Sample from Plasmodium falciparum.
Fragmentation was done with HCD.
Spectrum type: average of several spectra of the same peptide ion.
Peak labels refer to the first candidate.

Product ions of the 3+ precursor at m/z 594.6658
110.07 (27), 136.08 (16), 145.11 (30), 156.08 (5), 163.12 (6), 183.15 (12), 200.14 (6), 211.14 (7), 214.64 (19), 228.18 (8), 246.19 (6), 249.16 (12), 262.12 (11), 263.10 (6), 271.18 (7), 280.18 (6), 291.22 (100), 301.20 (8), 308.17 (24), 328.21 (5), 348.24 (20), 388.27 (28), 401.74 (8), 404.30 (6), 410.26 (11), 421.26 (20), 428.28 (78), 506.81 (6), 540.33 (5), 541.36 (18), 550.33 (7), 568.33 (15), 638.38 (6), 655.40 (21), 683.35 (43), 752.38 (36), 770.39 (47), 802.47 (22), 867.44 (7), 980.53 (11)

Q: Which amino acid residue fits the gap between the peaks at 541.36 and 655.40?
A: Delta = 114.04; match: asparagine (N) (residue mass 114.04).

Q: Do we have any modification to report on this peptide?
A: Yes, record an iTRAQ 4-plex tag on the N-terminus and an iTRAQ 4-plex tag on K12.

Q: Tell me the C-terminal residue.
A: Lysine [K].

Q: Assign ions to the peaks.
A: 291.22 y_1, 428.28 y_2, 214.64 y_2^2+, 541.36 y_3, 271.18 y_3^2+, 655.40 y_4, 328.21 y_4^2+, 802.47 y_5, 401.74 y_5^2+, 506.81 y_7^2+, 550.33 y_8^2+, 308.17 b_1, 421.26 b_2, 568.33 b_3, 683.35 b_4, 770.39 b_5, 867.44 b_6, 980.53 b_7, 410.26 y_2-H2O, 638.38 y_4-NH3, 752.38 b_5-H2O, 280.18 a_1, 540.33 a_3, 183.15 int PI-CO, 211.14 int PI, 262.12 int FN, 263.10 int FD, 110.07 immonium H, 136.08 immonium Y, 145.11 whole tag

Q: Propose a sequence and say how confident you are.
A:
1. [iTRAQ4plex]-YIFDSPIFNLHK[iTRAQ4plex] | 0.99

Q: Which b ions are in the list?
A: b1, b2, b3, b4, b5, b6 and b7.

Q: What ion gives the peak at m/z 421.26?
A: The ion observed at m/z 421.26 is b_2. It represents the first 2 residues (YI), charge 1+.

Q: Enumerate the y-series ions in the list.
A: y1, y2, y3, y4, y5, y7 and y8.